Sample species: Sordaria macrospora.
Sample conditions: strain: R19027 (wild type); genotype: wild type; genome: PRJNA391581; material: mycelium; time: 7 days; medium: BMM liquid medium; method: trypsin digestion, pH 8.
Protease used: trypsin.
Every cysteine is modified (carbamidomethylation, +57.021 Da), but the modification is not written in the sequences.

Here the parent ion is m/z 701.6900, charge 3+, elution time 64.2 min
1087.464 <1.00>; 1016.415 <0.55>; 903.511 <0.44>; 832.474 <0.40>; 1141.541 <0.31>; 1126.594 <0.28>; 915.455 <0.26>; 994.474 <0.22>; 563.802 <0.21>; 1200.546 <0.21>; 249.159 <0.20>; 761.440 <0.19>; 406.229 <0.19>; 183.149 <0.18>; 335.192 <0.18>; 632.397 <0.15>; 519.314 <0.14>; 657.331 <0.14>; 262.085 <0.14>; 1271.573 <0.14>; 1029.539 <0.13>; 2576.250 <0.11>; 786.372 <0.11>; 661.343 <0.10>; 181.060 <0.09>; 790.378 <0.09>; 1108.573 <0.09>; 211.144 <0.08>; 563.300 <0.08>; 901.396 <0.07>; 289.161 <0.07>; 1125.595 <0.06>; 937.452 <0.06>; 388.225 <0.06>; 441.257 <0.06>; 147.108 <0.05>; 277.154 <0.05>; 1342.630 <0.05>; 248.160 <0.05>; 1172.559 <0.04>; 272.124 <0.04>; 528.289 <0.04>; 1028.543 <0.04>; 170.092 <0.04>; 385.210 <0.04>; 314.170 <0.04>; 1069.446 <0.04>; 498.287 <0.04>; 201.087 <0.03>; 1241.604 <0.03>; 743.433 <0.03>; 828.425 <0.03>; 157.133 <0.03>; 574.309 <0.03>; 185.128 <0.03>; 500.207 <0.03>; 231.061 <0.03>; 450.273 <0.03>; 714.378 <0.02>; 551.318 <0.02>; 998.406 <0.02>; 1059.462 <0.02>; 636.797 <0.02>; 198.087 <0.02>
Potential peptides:
* RGLNSEEDDALAAELLASTK (99%)
Matched intensity: 51%
Cleavages seen: 14 of 19
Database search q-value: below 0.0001
Source protein: Anthranilate synthase (SMACR_08688, A0A8S8ZG58)
Residues the ladder does not order: R1-N4, D9-A10, T19-K20
Identified fragments:
int(AL-CO) 157.133
int(AL) 185.128
int(AE) 201.087
int(DD) 231.061
y(2) 248.160
int(AAE) 272.124
int(AEL) 314.170
y(3) 335.192
int(LAAE) 385.210
y(4) 406.229
b(4) 441.257
b(9)-NH3 2+ 500.207
y(5) 519.314
b(5) 528.289
y(6) 632.397
b(6) 657.331
y(7)-H2O 743.433
y(7) 761.440
b(7) 786.372
y(8) 832.474
b(8) 901.396
y(9) 903.511
a(10) 1059.462
b(10)-H2O 1069.446
b(10) 1087.464
a(11) 1172.559
b(11) 1200.546
b(12) 1271.573
b(13) 1342.630
Likely interfering peptide: LYPLSNYTFGVK (2+), giving b(2) 277.154, y(4) 450.273, y(5) 551.318, y(6) 714.378, y(7) 828.425, y(8) 915.455, y(9) 1028.543, y(10) 1125.595